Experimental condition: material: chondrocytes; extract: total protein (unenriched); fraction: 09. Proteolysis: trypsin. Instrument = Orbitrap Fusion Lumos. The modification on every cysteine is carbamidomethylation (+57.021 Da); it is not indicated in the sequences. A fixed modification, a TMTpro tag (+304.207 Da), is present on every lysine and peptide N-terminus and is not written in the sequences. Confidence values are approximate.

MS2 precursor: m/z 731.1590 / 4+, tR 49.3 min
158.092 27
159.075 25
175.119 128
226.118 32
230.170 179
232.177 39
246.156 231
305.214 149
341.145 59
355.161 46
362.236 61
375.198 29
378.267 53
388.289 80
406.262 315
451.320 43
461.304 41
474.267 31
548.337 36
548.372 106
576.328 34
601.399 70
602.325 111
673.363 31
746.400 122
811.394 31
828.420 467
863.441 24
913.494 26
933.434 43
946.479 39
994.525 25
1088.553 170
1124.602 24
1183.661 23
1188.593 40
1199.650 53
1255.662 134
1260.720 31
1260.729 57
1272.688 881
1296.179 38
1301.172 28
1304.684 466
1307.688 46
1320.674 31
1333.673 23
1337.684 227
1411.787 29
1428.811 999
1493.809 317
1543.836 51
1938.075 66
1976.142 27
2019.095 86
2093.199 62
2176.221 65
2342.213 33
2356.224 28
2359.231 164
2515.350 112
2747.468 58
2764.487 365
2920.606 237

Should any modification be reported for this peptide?
No, nothing to report.

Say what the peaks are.
175.119 y1+ +R | 246.156 y2+ +A | 375.198 y3+ +E | 474.267 y4+ +V | 602.325 y5+ +Q | 828.420 y7+ +PE | 1260.720 y8+ +K | 1428.811 y10+ +PA | 1543.836 y11+ +D | 1976.142 y12+ +K | 2176.221 y14+ +AE | 406.262 b1+ +T | 746.400 b4+ +PQD | 946.479 b6+ +AE | 1493.809 b8+ +KD | 158.092 y1-NH3+ | 811.394 y7-NH3+ | 1411.787 y10-NH3+ | 378.267 a1+ | 226.118 int(PQ) | 341.145 int(PQD) | 355.161 int(PEQ) | 548.337 int(KD) | 601.399 int(PAK) | 305.214 intact tag

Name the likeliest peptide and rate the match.
TPQDAEKDPAKPEQVEAR
Assignment confidence: 99%

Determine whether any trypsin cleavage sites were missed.
The count is 1, after K7.

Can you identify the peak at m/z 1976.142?
It is y12+ at m/z 1976.142: the last 12 residues (KDPAKPEQVEAR), charge 1+.